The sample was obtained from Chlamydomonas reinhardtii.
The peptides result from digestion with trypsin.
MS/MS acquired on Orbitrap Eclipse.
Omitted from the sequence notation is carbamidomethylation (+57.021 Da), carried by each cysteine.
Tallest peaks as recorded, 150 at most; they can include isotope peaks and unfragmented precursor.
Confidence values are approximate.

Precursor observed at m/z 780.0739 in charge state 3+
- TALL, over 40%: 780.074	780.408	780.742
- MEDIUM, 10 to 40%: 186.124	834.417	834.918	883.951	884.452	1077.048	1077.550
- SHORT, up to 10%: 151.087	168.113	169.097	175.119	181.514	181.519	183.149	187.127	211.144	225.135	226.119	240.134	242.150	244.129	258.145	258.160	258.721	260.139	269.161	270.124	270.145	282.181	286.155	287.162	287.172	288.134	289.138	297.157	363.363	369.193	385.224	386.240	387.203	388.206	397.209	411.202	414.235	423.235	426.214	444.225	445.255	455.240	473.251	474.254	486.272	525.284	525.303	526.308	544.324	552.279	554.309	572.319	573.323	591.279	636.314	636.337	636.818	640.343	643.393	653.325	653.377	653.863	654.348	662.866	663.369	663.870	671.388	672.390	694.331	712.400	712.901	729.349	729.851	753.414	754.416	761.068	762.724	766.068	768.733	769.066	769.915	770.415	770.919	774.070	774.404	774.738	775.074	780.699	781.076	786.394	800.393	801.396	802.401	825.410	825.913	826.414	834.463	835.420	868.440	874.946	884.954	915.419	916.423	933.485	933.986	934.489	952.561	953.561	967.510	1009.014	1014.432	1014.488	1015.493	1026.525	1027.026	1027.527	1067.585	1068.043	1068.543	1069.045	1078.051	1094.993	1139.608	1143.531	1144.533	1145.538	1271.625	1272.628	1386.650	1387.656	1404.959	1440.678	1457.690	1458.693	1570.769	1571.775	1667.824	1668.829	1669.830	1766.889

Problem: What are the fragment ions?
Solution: 175.119 y(1), 423.235 y(3), 552.279 y(4), 653.325 y(5), 800.393 y(6), 915.419 y(7), 1014.488 y(8), 1143.531 y(9), 1271.625 y(10), 636.314 y(10)++, 1386.650 y(11), 1457.690 y(12), 729.349 y(12)++, 1570.769 y(13), 1667.824 y(14), 834.417 y(14)++, 1766.889 y(15), 883.951 y(15)++, 933.485 y(16)++, 1026.525 y(17)++, 1077.048 y(18)++, 761.068 y(19)+++, 186.124 b(2), 287.172 b(3), 473.251 b(4), 572.319 b(5), 671.388 b(6), 952.561 b(9), 1067.585 b(10), 662.866 b(12)++, 712.400 b(13)++, 769.915 b(14)++, 1009.014 b(18)++, 825.410 y(14)-H2O++, 874.946 y(15)-H2O++, 1068.043 y(18)-H2O++, 1068.543 y(18)-NH3++, 168.113 b(2)-H2O, 169.097 b(2)-NH3, 269.161 b(3)-H2O, 270.145 b(3)-NH3, 455.240 b(4)-H2O, 554.309 b(5)-H2O, 653.377 b(6)-H2O, 653.863 b(12)-H2O++, 445.255 a(4), 544.324 a(5), 643.393 a(6), 774.070 parent-H2O+++, 780.074 parent+++, 183.149 int(PL-CO), 211.144 int(PL), 240.134 int(KE-H2O), 244.129 int(DK), 258.145 int(KE), 258.160 int(WV-CO), 260.139 int(TW-CO), 270.124 int(TW-H2O), 282.181 int(PLA), 286.155 int(WV), 288.134 int(TW), 369.193 int(TWV-H2O), 385.224 int(WVV), 387.203 int(TWV), 397.209 int(PLAD), 486.272 int(TWVV), 525.303 int(PLADK), 654.348 int(PLADKE), 187.127 b(2) M+1, 289.138 int(TW) M+1, 388.206 int(TWV) M+1, 474.254 b(4) M+1, 526.308 int(PLADK) M+1, 573.323 b(5) M+1, 663.369 b(12)++ M+1, 663.870 b(12)++ M+2, 672.390 b(6) M+1, 712.901 b(13)++ M+1, 729.851 y(12)++ M+1, 770.415 b(14)++ M+1, 770.919 b(14)++ M+2, 774.404 parent-H2O+++ M+1, 774.738 parent-H2O+++ M+2, 775.074 parent-H2O+++ M+3, 780.408 parent+++ M+1, 780.742 parent+++ M+2, 781.076 parent+++ M+3, 801.396 y(6) M+1, 802.401 y(6) M+2, 834.918 y(14)++ M+1, 835.420 y(14)++ M+2, 884.452 y(15)++ M+1, 884.954 y(15)++ M+2, 916.423 y(7) M+1, 933.986 y(16)++ M+1, 934.489 y(16)++ M+2, 953.561 b(9) M+1, 1015.493 y(8) M+1, 1027.026 y(17)++ M+1, 1027.527 y(17)++ M+2, 1069.045 y(18)-NH3++ M+1, 1077.550 y(18)++ M+1, 1078.051 y(18)++ M+2, 1144.533 y(9) M+1, 1145.538 y(9) M+2, 1272.628 y(10) M+1, 1387.656 y(11) M+1, 1458.693 y(12) M+1, 1571.775 y(13) M+1, 1668.829 y(14) M+1, 1669.830 y(14) M+2

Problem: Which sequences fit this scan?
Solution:
1. GKTWVVPLADKEVDFTETFR (0.99)